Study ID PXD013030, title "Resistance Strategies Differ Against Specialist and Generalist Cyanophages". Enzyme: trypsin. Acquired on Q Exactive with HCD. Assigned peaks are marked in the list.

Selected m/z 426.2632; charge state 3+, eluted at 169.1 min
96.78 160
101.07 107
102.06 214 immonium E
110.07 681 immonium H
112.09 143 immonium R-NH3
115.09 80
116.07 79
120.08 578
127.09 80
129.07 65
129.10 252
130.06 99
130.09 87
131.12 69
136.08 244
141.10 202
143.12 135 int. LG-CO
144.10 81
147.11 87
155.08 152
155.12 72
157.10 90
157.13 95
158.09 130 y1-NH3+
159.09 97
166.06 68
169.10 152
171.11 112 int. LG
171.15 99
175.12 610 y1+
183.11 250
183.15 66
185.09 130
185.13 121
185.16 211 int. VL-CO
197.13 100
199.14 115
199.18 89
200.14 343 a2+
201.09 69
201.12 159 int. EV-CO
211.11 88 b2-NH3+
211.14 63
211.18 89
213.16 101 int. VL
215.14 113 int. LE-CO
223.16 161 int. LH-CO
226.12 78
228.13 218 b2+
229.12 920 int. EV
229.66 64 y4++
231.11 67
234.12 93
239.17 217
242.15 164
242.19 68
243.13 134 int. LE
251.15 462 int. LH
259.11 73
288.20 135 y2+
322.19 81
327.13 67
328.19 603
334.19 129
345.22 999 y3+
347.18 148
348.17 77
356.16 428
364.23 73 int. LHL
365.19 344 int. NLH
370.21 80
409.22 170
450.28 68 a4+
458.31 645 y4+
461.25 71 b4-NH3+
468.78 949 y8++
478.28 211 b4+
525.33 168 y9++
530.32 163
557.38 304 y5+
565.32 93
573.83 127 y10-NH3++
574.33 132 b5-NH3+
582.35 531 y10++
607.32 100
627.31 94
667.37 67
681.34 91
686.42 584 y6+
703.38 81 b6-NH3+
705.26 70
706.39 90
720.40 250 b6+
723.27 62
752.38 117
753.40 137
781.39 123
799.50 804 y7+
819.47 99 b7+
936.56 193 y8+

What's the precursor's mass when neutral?
Evaluating 3 × (m/z − 1.00728) gives 1275.768 Da.

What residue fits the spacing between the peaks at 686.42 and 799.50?
Gap of 113.08 observed, consistent with residue mass 113.08 for leucine or isoleucine (L/I).

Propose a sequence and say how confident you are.
1) INLHLEVLGLR | confident, 99%

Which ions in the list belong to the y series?
y1, y2, y3, y4, y5, y6, y7, y8, y9 and y10.

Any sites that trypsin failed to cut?
No site was missed.

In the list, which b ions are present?
b2, b4, b6 and b7.